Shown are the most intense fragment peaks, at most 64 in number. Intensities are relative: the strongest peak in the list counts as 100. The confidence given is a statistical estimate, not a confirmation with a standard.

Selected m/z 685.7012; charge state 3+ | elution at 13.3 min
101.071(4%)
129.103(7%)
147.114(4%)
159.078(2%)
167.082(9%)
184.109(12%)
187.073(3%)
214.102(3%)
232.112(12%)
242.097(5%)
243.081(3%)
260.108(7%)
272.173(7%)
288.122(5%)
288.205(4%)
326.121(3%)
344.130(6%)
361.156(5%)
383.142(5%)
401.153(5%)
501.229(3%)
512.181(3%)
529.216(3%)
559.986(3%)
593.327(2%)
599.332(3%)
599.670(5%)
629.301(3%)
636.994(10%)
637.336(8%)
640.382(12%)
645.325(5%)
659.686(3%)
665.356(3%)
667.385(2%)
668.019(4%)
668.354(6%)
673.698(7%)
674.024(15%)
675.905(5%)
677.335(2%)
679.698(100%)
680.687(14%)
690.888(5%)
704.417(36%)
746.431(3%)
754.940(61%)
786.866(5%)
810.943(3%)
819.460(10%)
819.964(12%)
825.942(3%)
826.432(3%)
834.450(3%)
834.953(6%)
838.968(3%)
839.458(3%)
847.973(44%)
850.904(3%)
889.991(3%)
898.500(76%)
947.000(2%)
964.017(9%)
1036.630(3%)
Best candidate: QMTGETGASRPALAAARPAAK
Confidence: secure
Bond coverage: 10 of 20
Protein match: Chemotaxis protein (C3Y92_13255, A0A4P6HLV4)
Observed mass: 2054.082 Da
Fragment assignments: 679.698 [prec-H2O+++]; 898.500 [y19++]; 754.940 [y16++]; 847.973 [y18++]; 704.417 [y15++]; 232.112 [a2]; 640.382 [y13++]; 819.964 [y17++ iso1]; 819.460 [y17++]; 964.017 [y20++]; 260.108 [b2]; 129.103 [y1-H2O]; 344.130 [b3-NH3]; 675.905 [y14++]; 599.670 [y19+++ iso1]; 242.097 [b2-H2O]; 361.156 [b3]; 288.122 [internal TGE]; 401.153 [b4-NH3]; 101.071 [a1]; 147.114 [y1]; 810.943 [y17-NH3++]; 1036.630 [y11]; 599.332 [y19+++]; 187.073 [internal GE]; 839.458 [y18-NH3++]; 746.431 [y16-NH3++]; 501.229 [b10-H2O++]; 838.968 [y18-H2O++]; 243.081 [b2-NH3]; 826.432 [b17-H2O++]; 889.991 [y19-NH3++]; 677.335 [b14-H2O++]; 667.385 [y7-NH3]; 159.078 [internal TG]

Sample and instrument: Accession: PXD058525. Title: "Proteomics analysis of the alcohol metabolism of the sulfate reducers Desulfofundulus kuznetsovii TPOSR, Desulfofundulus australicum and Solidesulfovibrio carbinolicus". The sample: material: cells; genotype: wild type; treatment: electron donor: methanol; dose: 20 mM; medium: sulfate basal medium with cobalt and vitamin B12; time: mid-exponential phase. The proteins underwent trypsin digestion. Recorded with HCD fragmentation (instrument: Orbitrap Exploris 480).